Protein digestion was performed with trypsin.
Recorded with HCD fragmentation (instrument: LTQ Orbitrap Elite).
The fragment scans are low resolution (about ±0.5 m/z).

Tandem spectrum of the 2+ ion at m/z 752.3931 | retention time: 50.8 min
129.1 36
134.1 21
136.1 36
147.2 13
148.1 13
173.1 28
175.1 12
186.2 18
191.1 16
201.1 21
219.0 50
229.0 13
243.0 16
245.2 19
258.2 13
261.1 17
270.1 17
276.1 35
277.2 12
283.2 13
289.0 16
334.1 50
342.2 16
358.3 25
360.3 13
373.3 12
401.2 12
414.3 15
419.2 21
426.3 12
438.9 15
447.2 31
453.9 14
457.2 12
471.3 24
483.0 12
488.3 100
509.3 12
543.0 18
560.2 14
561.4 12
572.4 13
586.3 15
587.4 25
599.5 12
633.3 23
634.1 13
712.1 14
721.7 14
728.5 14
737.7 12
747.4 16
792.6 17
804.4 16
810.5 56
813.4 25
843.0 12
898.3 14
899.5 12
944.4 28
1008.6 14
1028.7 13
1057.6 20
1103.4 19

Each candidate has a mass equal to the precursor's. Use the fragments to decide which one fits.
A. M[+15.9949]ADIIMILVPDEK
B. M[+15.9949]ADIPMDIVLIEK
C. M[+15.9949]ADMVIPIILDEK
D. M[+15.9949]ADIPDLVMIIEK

A, sequence M[+15.9949]ADIIMILVPDEK. Match counts for b and y ions: 13 for A, 7 for B, 7 for C and 8 for D.

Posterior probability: 99%
Ion assignments: y1-H2O = 129.1, y1 = 147.2, a2 = 191.1, b2-H2O = 201.1, b2 = 219.0, y2 = 276.1, b3 = 334.1, a4 = 419.2, b4 = 447.2, y4 = 488.3, b5 = 560.2, y5 = 587.4, b7 = 804.4, y7 = 813.4, b8-H2O = 899.5, y8 = 944.4, y9 = 1057.6